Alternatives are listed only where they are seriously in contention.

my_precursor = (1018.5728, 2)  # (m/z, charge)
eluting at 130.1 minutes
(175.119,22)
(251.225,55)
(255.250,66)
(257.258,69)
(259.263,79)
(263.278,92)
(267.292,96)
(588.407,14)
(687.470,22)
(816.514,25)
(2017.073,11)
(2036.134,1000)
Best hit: [+304.2071]-GLLVEPASNSYLLAER
Est. probability: 90%
Chemical formula: C85[13C]7H151N21[15N]2O28 | Calculated mass: 2035.1274 Da | Precursor mass error: +1.8 ppm | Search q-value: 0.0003 | Organism: Cricetulus griseus | Observed mass: 2035.131 Da
Peak annotations: y1 = 175.12, b3 = 588.41, b4 = 687.47, b5 = 816.51, p = 2036.13

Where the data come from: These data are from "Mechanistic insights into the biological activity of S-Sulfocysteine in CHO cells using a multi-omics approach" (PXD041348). organism=Cricetulus griseus. Recorded for this sample: run type: fraction series; strain: CHO-K1 GS; material: cells; extract: tryptic peptides, high pH reversed-phase fraction; fraction: fraction 2. enzyme=trypsin. Acquisition was done on timsTOF Pro.